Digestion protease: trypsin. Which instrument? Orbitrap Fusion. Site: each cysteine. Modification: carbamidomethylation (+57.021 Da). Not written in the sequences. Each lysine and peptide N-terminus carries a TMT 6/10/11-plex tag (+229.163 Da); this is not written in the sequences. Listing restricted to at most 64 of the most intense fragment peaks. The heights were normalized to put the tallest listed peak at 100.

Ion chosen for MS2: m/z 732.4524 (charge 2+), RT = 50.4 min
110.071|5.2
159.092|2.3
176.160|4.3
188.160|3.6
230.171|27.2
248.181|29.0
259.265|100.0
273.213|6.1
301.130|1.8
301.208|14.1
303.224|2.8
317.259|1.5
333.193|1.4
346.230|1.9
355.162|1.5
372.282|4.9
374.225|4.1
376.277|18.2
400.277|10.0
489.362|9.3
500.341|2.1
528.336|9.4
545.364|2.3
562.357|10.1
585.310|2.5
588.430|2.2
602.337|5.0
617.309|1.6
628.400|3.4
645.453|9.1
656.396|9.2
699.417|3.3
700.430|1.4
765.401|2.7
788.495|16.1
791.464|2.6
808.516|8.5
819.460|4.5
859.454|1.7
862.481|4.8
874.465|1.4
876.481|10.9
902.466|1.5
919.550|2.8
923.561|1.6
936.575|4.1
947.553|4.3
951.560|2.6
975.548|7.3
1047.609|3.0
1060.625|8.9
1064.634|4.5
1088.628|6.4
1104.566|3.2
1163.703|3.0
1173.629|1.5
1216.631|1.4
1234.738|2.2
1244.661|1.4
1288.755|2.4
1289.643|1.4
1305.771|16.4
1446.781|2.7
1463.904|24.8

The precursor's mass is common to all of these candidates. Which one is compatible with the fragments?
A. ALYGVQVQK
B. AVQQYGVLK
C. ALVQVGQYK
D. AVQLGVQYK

B

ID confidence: confident
Interpreted peaks: 230.171 = intact tag; 273.213 = a1; 301.208 = b1; 372.282 = a2; 376.277 = y1; 400.277 = b2; 489.362 = y2; 500.341 = a3; 528.336 = b3; 588.430 = y3; 628.400 = a4; 645.453 = y4; 656.396 = b4; 791.464 = a5; 808.516 = y5; 819.460 = b5; 859.454 = b6-NH3; 876.481 = b6; 919.550 = y6-NH3; 936.575 = y6; 947.553 = a7; 975.548 = b7; 1047.609 = y7-NH3; 1064.634 = y7; 1088.628 = b8; 1163.703 = y8; 1463.904 = precursor